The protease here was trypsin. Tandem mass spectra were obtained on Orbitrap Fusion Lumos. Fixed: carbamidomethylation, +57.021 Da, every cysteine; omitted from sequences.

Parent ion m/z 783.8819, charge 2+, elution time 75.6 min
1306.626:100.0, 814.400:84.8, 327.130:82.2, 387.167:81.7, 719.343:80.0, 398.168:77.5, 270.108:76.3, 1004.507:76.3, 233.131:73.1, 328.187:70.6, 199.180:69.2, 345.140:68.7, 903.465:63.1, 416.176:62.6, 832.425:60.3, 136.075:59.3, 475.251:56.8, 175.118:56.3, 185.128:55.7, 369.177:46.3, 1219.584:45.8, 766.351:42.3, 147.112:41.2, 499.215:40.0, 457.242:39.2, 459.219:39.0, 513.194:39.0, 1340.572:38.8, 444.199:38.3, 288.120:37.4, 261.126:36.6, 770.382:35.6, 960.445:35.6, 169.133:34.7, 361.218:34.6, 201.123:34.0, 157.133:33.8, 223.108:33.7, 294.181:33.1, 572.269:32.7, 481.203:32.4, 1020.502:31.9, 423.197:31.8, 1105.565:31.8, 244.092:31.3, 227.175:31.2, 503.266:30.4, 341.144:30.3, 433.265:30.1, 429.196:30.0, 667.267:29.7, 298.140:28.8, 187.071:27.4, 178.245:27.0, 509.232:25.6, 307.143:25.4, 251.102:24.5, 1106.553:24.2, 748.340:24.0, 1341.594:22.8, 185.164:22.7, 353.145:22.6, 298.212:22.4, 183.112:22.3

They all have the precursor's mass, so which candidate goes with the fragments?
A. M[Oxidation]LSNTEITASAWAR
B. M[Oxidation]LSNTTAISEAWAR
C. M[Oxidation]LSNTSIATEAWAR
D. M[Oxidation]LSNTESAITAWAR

B - M[Oxidation]LSNTTAISEAWAR.

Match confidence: 0.99
Fragment ions:
175.12 → y1
233.13 → a2
261.13 → b2
270.11 → int SEA-H2O
288.12 → int SEA
503.27 → y4
719.34 → y6
814.40 → y7-H2O
832.43 → y7
903.47 → y8
1004.51 → y9
1105.57 → y10
1219.58 → y11
1306.63 → y12